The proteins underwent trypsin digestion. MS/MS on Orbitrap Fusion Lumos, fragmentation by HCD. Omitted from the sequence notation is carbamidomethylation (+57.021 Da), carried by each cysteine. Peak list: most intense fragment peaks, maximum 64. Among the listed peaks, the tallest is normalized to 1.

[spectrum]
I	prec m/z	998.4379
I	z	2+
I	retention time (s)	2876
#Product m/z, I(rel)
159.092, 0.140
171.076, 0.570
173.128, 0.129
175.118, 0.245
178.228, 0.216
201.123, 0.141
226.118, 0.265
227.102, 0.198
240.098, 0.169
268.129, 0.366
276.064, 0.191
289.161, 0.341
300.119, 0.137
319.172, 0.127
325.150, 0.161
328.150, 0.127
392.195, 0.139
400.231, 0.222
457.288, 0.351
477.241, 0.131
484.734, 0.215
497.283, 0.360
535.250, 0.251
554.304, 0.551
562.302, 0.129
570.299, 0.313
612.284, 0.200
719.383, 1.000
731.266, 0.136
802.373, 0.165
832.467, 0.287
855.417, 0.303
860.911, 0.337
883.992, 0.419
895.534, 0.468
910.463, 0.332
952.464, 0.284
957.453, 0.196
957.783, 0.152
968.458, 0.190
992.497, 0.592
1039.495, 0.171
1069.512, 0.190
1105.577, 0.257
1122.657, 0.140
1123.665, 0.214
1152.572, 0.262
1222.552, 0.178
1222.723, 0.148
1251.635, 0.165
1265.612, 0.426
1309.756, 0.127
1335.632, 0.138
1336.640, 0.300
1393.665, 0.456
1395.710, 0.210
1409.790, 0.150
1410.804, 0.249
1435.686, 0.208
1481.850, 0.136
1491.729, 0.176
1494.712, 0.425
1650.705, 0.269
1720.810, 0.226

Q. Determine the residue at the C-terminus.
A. It is arginine (R).

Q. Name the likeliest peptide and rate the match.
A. CDPETGACLCLPGFVGSR
Reliability: confident, 99%
Alternative assignments: nothing close

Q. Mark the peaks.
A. 175.118 (y1), 319.172 (y3), 719.383 (y7), 832.467 (y8), 992.497 (y9), 1105.577 (y10), 1265.612 (y11), 1336.640 (y12), 1393.665 (y13), 1494.712 (y14), 1720.810 (y16), 860.911 (y16^2+), 276.064 (b2), 731.266 (b7), 400.231 (y4-18), 328.150 (internal PET)